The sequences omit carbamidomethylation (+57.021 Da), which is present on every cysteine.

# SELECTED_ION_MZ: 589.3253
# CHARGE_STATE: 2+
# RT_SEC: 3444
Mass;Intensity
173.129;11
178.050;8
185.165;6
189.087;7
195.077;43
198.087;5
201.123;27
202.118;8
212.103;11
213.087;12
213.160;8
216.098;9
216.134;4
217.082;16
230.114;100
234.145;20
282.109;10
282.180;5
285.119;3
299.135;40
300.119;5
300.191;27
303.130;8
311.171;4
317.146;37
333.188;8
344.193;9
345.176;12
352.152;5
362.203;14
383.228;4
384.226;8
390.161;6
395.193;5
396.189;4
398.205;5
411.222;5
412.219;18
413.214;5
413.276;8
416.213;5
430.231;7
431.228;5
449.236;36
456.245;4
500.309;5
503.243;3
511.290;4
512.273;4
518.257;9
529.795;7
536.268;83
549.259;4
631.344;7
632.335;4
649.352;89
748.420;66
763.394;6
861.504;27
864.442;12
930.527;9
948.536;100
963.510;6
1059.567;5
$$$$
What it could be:
  TQSLVISSQSK (99%)
Modifications: none
Cleavages seen: 8 of 10
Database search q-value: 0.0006
Stretches of unproven order: T1-Q2, S10-K11
Ion assignments:
- 234.145: y2
- 362.203: y3
- 449.236: y4
- 536.268: y5
- 649.352: y6
- 748.420: y7
- 861.504: y8
- 948.536: y9
- 230.114: b2
- 317.146: b3
- 430.231: b4
- 216.134: y2-H2O
- 344.193: y3-H2O
- 345.176: y3-NH3
- 431.228: y4-H2O
- 518.257: y5-H2O
- 631.344: y6-H2O
- 930.527: y9-H2O
- 1059.567: y10-NH3
- 529.795: y10-H2O++
- 212.103: b2-H2O
- 213.087: b2-NH3
- 299.135: b3-H2O
- 300.119: b3-NH3
- 412.219: b4-H2O
- 511.290: b5-H2O
- 512.273: b5-NH3
- 202.118: a2
- 173.129: SL-CO internal
- 185.165: LV-CO internal
- 198.087: QS-H2O internal
- 201.123: SL internal
- 213.160: LV internal
- 216.098: QS internal
- 282.180: SLV-H2O internal
- 285.119: SSQ-H2O internal
- 300.191: SLV internal
- 303.130: SSQ internal
- 390.161: SSQS internal
- 413.276: SLVI internal
- 416.213: ISSQ internal

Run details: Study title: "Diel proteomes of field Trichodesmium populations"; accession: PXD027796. Protease: trypsin. Acquisition was done on Q Exactive HF.